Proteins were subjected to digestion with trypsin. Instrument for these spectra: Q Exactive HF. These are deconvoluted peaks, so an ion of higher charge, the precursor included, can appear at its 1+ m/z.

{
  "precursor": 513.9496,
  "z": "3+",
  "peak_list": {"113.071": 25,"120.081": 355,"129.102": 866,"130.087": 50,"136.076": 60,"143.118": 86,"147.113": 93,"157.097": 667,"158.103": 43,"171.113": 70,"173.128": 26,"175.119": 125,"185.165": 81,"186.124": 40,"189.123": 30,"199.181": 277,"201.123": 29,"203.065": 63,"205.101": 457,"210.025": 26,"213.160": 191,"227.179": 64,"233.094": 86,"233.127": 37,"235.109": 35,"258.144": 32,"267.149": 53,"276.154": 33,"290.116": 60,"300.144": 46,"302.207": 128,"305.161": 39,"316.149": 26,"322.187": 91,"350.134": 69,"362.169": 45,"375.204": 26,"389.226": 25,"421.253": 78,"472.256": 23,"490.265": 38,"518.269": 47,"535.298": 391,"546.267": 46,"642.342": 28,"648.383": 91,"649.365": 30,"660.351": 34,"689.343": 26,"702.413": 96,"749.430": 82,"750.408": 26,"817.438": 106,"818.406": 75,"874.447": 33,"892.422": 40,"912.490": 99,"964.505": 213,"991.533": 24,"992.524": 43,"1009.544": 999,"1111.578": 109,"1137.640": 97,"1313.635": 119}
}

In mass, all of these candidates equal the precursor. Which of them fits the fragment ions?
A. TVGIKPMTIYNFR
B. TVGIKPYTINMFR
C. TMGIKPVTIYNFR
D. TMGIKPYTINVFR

Answer: D (TMGIKPYTINVFR).

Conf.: almost certain
Fragment assignments:
y1+ 175.119
y2+ 322.187
y3+ 421.253
y4+ 535.298
y5+ 648.383
y6+ 749.430
y7+ 912.490
y8+ 1009.544
y9+ 1137.640
b2+ 233.094
b3+ 290.116
y2-NH3+ 305.161
y4-NH3+ 518.269
y8-H2O+ 991.533
y8-NH3+ 992.524
b8-H2O+ 874.447
a2+ 205.101
internal-GI-CO 143.118
internal-GI 171.113
internal-PYT 362.169
internal-KPYT 490.265
Imm-F 120.081
Imm-Y 136.076